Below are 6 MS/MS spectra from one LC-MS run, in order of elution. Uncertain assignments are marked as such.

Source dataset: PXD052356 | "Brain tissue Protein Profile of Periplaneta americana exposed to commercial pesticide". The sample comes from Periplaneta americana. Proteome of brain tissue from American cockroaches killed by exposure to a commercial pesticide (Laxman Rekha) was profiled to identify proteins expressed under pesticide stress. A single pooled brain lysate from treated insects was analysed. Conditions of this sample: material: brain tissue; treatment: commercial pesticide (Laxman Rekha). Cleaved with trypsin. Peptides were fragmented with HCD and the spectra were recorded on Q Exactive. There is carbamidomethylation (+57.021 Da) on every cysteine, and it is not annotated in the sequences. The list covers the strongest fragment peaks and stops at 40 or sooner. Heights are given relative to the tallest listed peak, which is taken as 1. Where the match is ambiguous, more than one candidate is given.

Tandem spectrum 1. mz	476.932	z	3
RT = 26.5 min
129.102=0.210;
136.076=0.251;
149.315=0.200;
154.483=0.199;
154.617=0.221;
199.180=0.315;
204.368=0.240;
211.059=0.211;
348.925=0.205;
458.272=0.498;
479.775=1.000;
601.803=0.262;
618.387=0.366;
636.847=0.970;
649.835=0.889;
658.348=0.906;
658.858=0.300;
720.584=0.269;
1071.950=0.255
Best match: ILEDVRDLEK(carb)R 0.35 / another sequence or form 0.65
Identified fragments:
ion	m/z
a2	199.180
y7(2+)	479.775
y9(2+)	601.803
y10-NH3(2+)	649.835
y10(2+)	658.348

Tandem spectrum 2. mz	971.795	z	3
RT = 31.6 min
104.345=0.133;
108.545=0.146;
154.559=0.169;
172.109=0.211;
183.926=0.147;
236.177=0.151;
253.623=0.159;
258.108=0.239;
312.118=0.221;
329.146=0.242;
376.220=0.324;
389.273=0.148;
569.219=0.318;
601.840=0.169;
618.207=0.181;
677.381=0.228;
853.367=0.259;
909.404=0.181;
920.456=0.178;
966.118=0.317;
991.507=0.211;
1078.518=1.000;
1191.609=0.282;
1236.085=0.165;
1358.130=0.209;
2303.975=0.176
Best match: QAEQELSDAHEQLNELSAQN(deam)TSISAAK 0.85 / another sequence or form 0.15
PTMs: deamidation on N20 | Formula: C119H193N35O50 | From protein: Myosin heavy chain, muscle (ANN_16030, A0ABQ8SHU0) | Taxon: Periplaneta americana
Identified fragments:
ion	m/z
a2	172.109
int(EQ)	258.108
b3-NH3	312.118
b3	329.146
y4	376.220
b5-NH3	569.219
y7	677.381
b15-NH3(2+)	853.367
b16-H2O(2+)	909.404
y9	920.456
precursor-NH3(3+)	966.118
y10	991.507
y11	1078.518
y12	1191.609

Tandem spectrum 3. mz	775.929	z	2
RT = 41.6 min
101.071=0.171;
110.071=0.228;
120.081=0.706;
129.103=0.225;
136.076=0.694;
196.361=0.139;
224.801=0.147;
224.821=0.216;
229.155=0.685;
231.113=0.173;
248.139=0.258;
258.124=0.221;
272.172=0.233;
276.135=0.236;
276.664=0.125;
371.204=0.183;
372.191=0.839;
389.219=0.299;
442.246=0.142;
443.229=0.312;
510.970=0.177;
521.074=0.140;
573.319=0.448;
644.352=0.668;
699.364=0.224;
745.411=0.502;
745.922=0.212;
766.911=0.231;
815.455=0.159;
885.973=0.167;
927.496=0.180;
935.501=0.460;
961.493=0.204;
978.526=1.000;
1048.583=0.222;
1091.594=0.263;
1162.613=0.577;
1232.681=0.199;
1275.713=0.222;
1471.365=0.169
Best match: QFLAIYK(carb)AGMLPR 0.90
PTMs: carbamylation on K7 | Formula: C72H115N19O17S | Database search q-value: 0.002
Identified fragments:
ion	m/z
a1	101.071
Imm-F	120.081
Imm-Y	136.076
a2	248.139
b2-H2O	258.124
y2	272.172
b2	276.135
b3-H2O	371.204
b3-NH3	372.191
b3	389.219
b4-H2O	442.246
b4-NH3	443.229
y5	573.319
y6	644.352
precursor-H2O(2+)	766.911
y7	815.455
y8-NH3	961.493
b8	978.526
y9	1091.594
y11	1275.713

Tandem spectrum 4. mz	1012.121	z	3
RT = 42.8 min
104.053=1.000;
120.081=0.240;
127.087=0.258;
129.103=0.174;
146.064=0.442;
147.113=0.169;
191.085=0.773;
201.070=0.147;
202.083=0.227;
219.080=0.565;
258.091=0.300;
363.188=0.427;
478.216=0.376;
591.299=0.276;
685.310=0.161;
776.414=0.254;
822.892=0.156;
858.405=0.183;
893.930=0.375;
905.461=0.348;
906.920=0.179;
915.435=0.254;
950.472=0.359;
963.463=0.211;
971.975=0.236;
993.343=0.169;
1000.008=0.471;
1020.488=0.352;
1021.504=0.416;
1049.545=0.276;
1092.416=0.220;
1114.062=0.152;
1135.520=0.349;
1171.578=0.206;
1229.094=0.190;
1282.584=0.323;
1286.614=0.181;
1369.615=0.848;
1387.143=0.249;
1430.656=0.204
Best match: no peptide assigned

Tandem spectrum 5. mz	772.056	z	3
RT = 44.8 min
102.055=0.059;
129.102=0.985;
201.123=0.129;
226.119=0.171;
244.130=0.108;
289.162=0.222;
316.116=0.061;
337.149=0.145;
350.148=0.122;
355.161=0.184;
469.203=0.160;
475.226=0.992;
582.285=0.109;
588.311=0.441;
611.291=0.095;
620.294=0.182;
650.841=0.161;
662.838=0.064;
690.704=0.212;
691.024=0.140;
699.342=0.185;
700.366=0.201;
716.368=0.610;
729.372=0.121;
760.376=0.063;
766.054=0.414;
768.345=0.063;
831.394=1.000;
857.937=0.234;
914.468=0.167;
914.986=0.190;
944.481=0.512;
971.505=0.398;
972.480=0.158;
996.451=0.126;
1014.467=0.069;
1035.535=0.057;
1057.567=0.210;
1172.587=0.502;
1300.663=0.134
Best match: EN(deam)KNLADEVKDLLDQIGEGGR 0.95
PTMs: deamidation on N2 | Formula: C96H160N28O38 | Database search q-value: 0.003 | From protein: Myosin heavy chain, muscle (ANN_16030, A0ABQ8SHU0) | Taxon: Periplaneta americana
Identified fragments:
ion	m/z
a1	102.055
int(N(deam)K)	244.130
y3	289.162
int(ADE)	316.116
b3-H2O	355.161
b4-H2O	469.203
y5	475.226
b5-H2O	582.285
y6	588.311
b11-H2O(2+)	620.294
y12(2+)	650.841
y7-NH3	699.342
y7	716.368
precursor-H2O(3+)	766.054
b7-H2O	768.345
y8	831.394
y16(2+)	857.937
y17(2+)	914.468
y9	944.481
y18(2+)	971.505
b9-H2O	996.451
b9	1014.467
y19(2+)	1035.535
y10	1057.567
y11	1172.587
y12	1300.663

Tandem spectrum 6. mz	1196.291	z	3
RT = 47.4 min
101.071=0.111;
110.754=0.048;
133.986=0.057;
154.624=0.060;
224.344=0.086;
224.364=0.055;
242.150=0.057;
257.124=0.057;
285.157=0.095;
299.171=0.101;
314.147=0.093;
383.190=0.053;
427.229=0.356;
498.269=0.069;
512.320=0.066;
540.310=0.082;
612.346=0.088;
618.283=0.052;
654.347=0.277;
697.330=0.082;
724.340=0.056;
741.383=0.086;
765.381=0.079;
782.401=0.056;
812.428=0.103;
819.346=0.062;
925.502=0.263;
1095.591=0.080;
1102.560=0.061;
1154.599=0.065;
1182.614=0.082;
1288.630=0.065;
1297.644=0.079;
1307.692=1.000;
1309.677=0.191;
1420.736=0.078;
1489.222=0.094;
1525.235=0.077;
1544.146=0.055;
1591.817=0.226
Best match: IGQQIAGNLVDN(deam)GATLQMGIGNIPDAVLAELTNHK 0.70 / IGQQIAGNLVDNGATLQ(deam)MGIGNIPDAVLAELTNHK 0.10 / another sequence or form 0.20
Identified fragments for the first candidate:
ion	m/z
Imm-Q	101.071
int(QI)	242.150
int(QQ)	257.124
b3	299.171
int(PDAV)	383.190
b4	427.229
b5	540.310
y5	612.346
y12(2+)	654.347
y6	741.383
b8-NH3	765.381
b8	782.401
y7	812.428
y8	925.502
y10	1095.591
y25-NH3(2+)	1288.630
y12	1307.692
y15	1591.817